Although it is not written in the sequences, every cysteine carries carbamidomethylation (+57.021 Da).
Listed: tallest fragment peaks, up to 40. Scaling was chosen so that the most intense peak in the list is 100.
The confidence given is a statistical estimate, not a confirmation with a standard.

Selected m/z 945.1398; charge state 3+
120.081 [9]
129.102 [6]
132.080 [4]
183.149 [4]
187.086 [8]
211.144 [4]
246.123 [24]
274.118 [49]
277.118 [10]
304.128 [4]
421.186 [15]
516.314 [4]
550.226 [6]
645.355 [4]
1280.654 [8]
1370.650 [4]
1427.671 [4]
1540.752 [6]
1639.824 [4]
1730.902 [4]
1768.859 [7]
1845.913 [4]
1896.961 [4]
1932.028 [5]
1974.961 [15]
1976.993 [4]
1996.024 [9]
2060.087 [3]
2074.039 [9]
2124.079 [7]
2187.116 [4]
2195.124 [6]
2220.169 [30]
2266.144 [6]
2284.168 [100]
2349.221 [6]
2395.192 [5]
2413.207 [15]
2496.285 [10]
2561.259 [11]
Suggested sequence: SWFEPLVEDM[Oxidation]QRQWAGLVEKVQAA [90%]
Chemical formula: C128H193N33O38S; Theoretical neutral mass: 2832.3905 Da; Mass error: +2.5 ppm; Bonds covered: 10 of 23; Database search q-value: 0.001; From protein: Apolipoprotein E (APOE, P02649); Location: 281-304; Organism: Homo sapiens; Residues the ladder does not order: S1-W2, M10-V18, K20-A24
Annotation:
120.081  immonium F
183.149  internal-PL-CO
211.144  internal-PL
246.123  a2
274.118  b2
277.118  internal-FE
421.186  b3
516.314  y5
550.226  b4
645.355  y6
1280.654  y22^2
1730.902  y15
1845.913  y16
1974.961  y17
2074.039  y18
2187.116  y19
2220.169  y20-CH4SO
2266.144  y20-H2O
2284.168  y20
2349.221  y21-CH4SO
2395.192  y21-H2O
2413.207  y21
2496.285  y22-CH4SO

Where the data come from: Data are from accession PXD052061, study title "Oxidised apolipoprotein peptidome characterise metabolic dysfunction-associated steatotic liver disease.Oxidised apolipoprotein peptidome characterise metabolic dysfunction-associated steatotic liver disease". Sample origin: Homo sapiens. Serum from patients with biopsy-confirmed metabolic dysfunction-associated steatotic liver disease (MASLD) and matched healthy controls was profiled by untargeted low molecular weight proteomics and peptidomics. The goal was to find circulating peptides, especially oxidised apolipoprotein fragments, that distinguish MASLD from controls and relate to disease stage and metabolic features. Sample conditions: material: serum. The peptides went into the measurement without being digested by a protease. Instrument | Q Exactive.